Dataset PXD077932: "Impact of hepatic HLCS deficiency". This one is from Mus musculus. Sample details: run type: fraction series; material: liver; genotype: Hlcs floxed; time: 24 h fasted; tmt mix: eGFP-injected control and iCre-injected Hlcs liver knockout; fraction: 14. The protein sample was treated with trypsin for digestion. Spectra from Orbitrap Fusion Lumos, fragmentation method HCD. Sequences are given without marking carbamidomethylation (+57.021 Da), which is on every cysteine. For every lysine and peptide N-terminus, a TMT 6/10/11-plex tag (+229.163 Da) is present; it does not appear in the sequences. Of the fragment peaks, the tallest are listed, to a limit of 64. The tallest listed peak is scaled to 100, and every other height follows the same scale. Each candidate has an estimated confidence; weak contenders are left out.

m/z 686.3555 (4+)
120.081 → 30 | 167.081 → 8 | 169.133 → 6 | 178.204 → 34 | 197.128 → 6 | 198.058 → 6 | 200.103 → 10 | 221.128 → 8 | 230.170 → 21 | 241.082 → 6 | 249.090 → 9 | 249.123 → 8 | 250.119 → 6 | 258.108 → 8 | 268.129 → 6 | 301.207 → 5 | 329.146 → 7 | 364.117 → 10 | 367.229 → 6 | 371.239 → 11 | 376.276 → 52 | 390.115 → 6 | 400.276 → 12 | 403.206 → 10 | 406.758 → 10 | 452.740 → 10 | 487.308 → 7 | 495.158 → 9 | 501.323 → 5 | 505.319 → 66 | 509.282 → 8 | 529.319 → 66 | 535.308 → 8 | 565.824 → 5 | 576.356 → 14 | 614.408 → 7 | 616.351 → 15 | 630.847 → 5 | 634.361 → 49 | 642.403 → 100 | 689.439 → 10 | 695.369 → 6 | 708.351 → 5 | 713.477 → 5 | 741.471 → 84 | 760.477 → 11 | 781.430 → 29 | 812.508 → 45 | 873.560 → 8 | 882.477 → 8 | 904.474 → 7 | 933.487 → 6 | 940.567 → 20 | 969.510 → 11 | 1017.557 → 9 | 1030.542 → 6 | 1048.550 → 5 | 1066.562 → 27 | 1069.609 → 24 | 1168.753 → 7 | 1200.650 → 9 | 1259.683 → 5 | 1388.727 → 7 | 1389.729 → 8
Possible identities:
1. AVEIVAQEMM(+15.99)TDLPSTFEEK (probable, 90%)
2. AVEIVAQEM(+15.99)MTDLPSTFEEK (outside chance, 10%)
Positional isomers that this scan does not fully resolve.
Calculated mass: 2741.3909 Da
Precursor mass error: +0.7 ppm
Intensity explained: 74%
Bonds covered: 16 of 19
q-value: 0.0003
Protein: Sterol carrier protein 2 (Scp2, P32020)
Assigned peaks (best match): 376.276 y1, 505.319 y2, 634.361 y3, 781.430 y4, 882.477 y5, 969.510 y6, 1066.562 y7, 301.207 b1, 400.276 b2, 529.319 b3, 642.403 b4, 741.471 b5, 812.508 b6, 940.567 b7, 1069.609 b8, 1200.650 b9, 487.308 y2-H2O, 616.351 y3-H2O, 1048.550 y7-H2O, 501.323 a3, 614.408 a4, 713.477 a5, 200.103 internal AQ, 221.128 internal TF-CO, 249.090 internal M(+15.99)T, 249.123 internal TF, 258.108 internal QE, 329.146 internal AQE, 364.117 internal M(+15.99)TD, 495.158 internal MM(+15.99)TD, 120.081 imm(F), 230.170 intact tag